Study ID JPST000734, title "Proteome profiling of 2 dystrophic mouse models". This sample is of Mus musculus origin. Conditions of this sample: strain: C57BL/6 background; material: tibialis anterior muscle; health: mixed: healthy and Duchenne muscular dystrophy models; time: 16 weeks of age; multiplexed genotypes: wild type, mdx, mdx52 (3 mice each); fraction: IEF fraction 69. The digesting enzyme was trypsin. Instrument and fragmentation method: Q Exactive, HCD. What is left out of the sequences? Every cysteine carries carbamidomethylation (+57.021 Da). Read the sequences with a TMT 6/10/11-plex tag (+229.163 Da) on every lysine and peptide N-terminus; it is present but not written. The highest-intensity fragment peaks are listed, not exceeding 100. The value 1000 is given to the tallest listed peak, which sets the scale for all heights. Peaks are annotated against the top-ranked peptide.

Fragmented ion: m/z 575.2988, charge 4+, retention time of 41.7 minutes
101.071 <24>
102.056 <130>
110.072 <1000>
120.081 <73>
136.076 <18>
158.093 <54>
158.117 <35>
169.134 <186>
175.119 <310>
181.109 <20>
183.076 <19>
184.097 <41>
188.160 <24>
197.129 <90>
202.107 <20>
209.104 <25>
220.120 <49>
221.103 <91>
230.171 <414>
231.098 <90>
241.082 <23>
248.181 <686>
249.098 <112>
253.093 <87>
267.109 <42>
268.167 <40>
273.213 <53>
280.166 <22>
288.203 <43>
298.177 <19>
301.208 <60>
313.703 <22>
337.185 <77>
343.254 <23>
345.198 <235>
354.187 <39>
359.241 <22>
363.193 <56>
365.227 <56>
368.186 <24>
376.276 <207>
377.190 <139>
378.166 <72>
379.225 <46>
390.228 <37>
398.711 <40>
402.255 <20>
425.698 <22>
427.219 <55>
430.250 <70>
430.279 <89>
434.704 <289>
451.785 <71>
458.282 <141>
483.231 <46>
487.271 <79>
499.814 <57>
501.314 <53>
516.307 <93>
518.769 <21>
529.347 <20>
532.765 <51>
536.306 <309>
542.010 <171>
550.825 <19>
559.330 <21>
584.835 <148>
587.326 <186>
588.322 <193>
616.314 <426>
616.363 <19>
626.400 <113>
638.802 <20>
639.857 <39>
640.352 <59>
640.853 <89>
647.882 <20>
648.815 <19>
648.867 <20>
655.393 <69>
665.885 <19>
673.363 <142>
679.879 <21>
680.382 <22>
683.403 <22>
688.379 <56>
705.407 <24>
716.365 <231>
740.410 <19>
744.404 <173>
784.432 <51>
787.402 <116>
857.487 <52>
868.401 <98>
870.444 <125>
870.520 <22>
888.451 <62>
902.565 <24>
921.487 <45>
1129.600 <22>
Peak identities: [(376.276, "y1 +K"), (536.306, "y2 +C"), (673.363, "y3 +H"), (337.185, "y3^2"), (744.404, "y4 +A"), (857.487, "y5 +I"), (301.208, "b1 +A"), (430.250, "b2 +E"), (487.271, "b3 +G"), (616.314, "b4 +E"), (377.190, "b5^2 +H"), (868.401, "b6 +D"), (434.704, "b6^2"), (483.231, "b7^2 +P"), (532.765, "b8^2 +V"), (368.186, "b5-H2O^2"), (425.698, "b6-H2O^2"), (638.802, "b10-H2O^2"), (273.213, "a1"), (402.255, "a2"), (588.322, "a4"), (280.166, "int. PVT-H2O"), (298.177, "int. PVT"), (378.166, "int. TEF"), (427.219, "int. PVTE"), (102.056, "imm(E)"), (110.072, "imm(H)"), (120.081, "imm(F)"), (230.171, "intact tag")]
Suggested sequence: AEGEHDPVTEFIAHCK [almost certain, 99%]
Modifications: only the fixed ones
Molecular formula: C95[13C]8H158N24[15N]2O31S
Source protein: Negative elongation factor D (Nelfcd, Q922L6)
Protein's organism: Mus musculus
Residues whose order the peaks leave open: T9-F11